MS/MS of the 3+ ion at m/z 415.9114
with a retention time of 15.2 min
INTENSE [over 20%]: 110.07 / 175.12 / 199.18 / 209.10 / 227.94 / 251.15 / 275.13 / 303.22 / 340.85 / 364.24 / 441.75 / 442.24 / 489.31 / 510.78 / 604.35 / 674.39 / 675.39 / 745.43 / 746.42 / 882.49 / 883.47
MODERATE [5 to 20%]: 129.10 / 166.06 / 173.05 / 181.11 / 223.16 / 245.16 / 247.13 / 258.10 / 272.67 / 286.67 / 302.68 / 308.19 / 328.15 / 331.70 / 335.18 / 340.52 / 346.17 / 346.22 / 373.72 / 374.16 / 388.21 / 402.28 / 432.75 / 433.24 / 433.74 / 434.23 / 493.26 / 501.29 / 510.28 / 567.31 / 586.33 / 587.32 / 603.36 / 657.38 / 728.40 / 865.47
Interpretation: LLHHAANSVKR - 0.99
Modified residues: none; Molecular formula: C54H92N20O14; Theoretical neutral mass: 1244.7102 Da; Cleavages seen: 9 of 10; Protein: Succinate-semialdehyde dehydrogenase, mitochondrial (Aldh5a1, Q8BWF0); Position in protein: 280-290; Taxon: Mus musculus
Peak annotations: 110.07 = Imm-H, 489.31 = y4, 175.12 = y1, 745.43 = y7, 441.75 = y8++, 199.18 = a2, 275.13 = internal-HH, 251.15 = b4++, 209.10 = internal-HA, 303.22 = y2, 674.39 = y6, 882.49 = y8, 364.24 = b3, 510.28 = y9++, 245.16 = y4++, 603.36 = y5, 402.28 = y3, 346.17 = internal-HHA, 433.74 = y8-NH3++ M+1, 433.24 = y8-NH3++, 728.40 = y7-NH3, 340.52 = y9+++, 865.47 = y8-NH3, 586.33 = y5-NH3, 181.11 = internal-HA-CO, 501.29 = b4, 388.21 = internal-LHH, 286.67 = b5++, 247.13 = internal-HH-CO, 432.75 = y8-H2O++, 657.38 = y6-NH3, 346.22 = b3-H2O

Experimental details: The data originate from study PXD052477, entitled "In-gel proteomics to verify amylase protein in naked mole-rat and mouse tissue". Species in the dataset: Mus musculus and Heterocephalus glaber. Enzyme used for proteolysis: trypsin. Note that the data were acquired on Orbitrap Exploris 480 with HCD fragmentation.